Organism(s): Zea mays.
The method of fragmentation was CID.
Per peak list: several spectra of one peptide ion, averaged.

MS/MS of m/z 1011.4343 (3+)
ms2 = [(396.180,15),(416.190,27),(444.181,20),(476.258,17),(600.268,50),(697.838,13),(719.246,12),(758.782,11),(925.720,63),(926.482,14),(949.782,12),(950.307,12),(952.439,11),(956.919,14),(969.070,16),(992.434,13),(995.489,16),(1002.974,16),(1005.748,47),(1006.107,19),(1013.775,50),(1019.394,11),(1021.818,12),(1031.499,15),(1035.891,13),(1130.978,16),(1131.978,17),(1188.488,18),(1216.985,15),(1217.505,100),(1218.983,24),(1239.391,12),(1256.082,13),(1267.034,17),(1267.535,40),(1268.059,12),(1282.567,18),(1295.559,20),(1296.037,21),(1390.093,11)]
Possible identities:
1. GAEWGVGDC[Carbamidomethyl]STEGMSDQEREDFISELK (0.90)
Calculated mass: 3031.2811 Da
Matched intensity: 34%
Order not fixed by the main ion series: G1-E3, G5-V6, C9-S10, E12-I23, S24-K27
Annotation: y4 (476.26), y16^2+ (956.92), y19^2+ (1130.98), y20^2+ (1188.49), y21^2+ (1216.99), y24^3+ (925.72), b4 (444.18), b6 (600.27), b10 (1019.39), a4 (416.19), prec-NH3^3+ (1005.75)